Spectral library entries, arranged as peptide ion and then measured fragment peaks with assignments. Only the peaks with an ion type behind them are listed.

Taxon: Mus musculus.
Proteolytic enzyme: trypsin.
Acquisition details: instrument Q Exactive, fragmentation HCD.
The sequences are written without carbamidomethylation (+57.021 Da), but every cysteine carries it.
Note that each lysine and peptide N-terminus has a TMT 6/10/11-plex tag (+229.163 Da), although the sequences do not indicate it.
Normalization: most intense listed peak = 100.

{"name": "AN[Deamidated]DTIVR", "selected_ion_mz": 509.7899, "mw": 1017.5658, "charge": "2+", "mz_values": [175.119,531.262,632.309,488.320,230.170,416.234,603.346,257.161,745.397,158.093,274.187,717.398,112.087,301.209], "intensity_values": [100,55,52,48,34,24,20,19,19,19,16,12,8,8], "ion": ["y1+","b3+","b4+","y4+","cleaved tag","b2+","y5+","y2-NH3+","b5+","y1-NH3+","y2+","a5+","immonium R-NH3","b1+"]}
Estimated confidence: confident

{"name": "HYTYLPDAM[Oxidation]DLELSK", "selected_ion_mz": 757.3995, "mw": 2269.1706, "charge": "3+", "mz_values": [463.308,230.170,376.276,576.393,907.488,794.404,213.087,705.435,284.124,136.076,631.341,367.230,546.187,530.294,613.330,110.072,776.395,307.169,431.160,201.124,334.107,687.426,263.070,316.174,766.408,397.706,879.497,388.700,185.092,818.522,933.548,339.234,454.249,659.270], "intensity_values": [100,91,69,64,57,41,39,35,29,27,27,25,25,19,16,16,15,14,13,13,13,11,10,10,10,10,9,9,8,7,6,5,5,4], "ion": ["y2+","cleaved tag","y1+","y3+","b5+","b4+","internal-PD","y4+","internal-PDA","immonium Y","b3+","b1+","internal-PDAM[Oxidation]D","b2+","b3-H2O+","immonium H","b4-H2O+","b3-H2O++","internal-PDAM[Oxidation]","internal-LS","internal-DAM[Oxidation]","y4-H2O+","internal-M[Oxidation]D","b3++","a4+","b4++","a5+","b4-H2O++","internal-PD-CO","y5+","y6+","a1+","b5++","internal-PDAM[Oxidation]DL"]}
Estimated confidence: fairly confident
Competing matches: HYTYLP[Oxidation]DAMDLELSK (doubtful)

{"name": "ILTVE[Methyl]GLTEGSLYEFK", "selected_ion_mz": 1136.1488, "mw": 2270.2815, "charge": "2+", "mz_values": [230.170,343.254,315.259,456.338,557.385,523.344,376.275,539.375,638.443,652.386,656.453,856.532,815.449,428.344,201.087,1072.584,969.617,1302.680,529.391,928.534,136.075,1472.784,1615.837,634.375,183.076], "intensity_values": [100,53,32,30,26,17,17,13,9,8,8,7,7,4,4,4,4,3,3,2,1,1,1,1,1], "ion": ["cleaved tag","b1+","a1+","b2+","b3+","y2+","y1+","b3-H2O+","b4-H2O+","y3+","b4+","b6+","y4+","a2+","internal-E[Methyl]G","y7+","b7+","y9+","a3+","y5+","immonium Y","y11+","y12+","y3-H2O+","internal-E[Methyl]G-H2O"]}
Estimated confidence: fairly confident

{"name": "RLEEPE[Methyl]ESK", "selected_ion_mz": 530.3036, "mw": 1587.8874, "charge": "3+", "mz_values": [230.170,463.308,376.276,314.703,379.224,592.351,427.751,102.056,611.372,740.414,482.330,832.460,193.639,574.339,717.395,735.407,628.398,757.442,563.803,499.280], "intensity_values": [100,50,40,39,34,32,26,23,20,20,17,16,13,13,11,10,10,10,9,7], "ion": ["cleaved tag","y2+","y1+","b3++","b4++","y3+","b5++","immonium E","b3-NH3+","b4-NH3+","b2-NH3+","y5+","b1++","y3-H2O+","y4-H2O+","y4+","b3+","b4+","b7++","b6++"]}
Estimated confidence: fairly confident

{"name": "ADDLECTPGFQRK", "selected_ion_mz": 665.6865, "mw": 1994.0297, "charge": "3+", "mz_values": [230.171,376.276,531.262,773.389,416.234,481.294,644.347,944.553,961.578,472.779,120.081,388.240,643.404,301.208,133.043,273.212,102.056,612.333,611.831], "intensity_values": [100,39,36,10,10,9,9,8,7,7,7,6,6,5,5,5,5,4,4], "ion": ["cleaved tag","y1+","b3+","b5+","b2+","y6++","b4+","y6-NH3+","y6+","y6-NH3++","immonium F","a2+","y3-NH3+","b1+","immonium C(cam)","a1+","immonium E","y8++ iso1","y8++"]}
Estimated confidence: confident